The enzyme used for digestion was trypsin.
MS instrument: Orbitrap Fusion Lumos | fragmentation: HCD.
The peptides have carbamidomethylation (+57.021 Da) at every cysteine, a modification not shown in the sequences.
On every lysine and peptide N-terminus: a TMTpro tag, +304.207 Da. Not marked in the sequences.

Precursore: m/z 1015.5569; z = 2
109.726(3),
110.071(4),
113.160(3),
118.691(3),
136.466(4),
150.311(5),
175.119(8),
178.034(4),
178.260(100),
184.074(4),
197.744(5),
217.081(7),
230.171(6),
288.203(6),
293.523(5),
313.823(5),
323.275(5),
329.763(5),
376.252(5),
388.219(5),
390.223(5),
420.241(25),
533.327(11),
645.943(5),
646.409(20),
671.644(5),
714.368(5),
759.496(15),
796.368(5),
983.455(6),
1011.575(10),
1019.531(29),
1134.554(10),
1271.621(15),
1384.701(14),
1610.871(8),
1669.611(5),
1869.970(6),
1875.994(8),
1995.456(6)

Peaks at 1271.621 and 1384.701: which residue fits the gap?
The residue mass of leucine or isoleucine (L/I) is 113.084, which matches the gap of 113.080.

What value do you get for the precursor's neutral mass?
2029.099 Da, from (m/z − 1.00728) × 2.

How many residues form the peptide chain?
14 residues in total.

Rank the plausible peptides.
DLLLHDQCQITTLR - 99%

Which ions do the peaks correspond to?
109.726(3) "?",
110.071(4) "Imm-H",
113.160(3) "?",
118.691(3) "?",
136.466(4) "?",
150.311(5) "?",
175.119(8) "y1",
178.034(4) "?",
178.260(100) "?",
184.074(4) "?",
197.744(5) "?",
217.081(7) "?",
230.171(6) "?",
288.203(6) "y2",
293.523(5) "?",
313.823(5) "?",
323.275(5) "?",
329.763(5) "?",
376.252(5) "?",
388.219(5) "?",
390.223(5) "?",
420.241(25) "b1",
533.327(11) "b2",
645.943(5) "?",
646.409(20) "b3",
671.644(5) "?",
714.368(5) "b9^2+",
759.496(15) "b4",
796.368(5) "?",
983.455(6) "?",
1011.575(10) "b6",
1019.531(29) "y8",
1134.554(10) "y9",
1271.621(15) "y10",
1384.701(14) "y11",
1610.871(8) "y13",
1669.611(5) "?",
1869.970(6) "?",
1875.994(8) "?",
1995.456(6) "?"

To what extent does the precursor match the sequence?
+2.0 ppm, based on a calculated m/z of 1015.5548.

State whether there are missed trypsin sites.
No site was missed.

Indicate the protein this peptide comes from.
NLR family member X1 (Nlrx1, Q3TL44), residues 772 to 785.

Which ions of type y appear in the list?
y1, y2, y8, y9, y10, y11 and y13.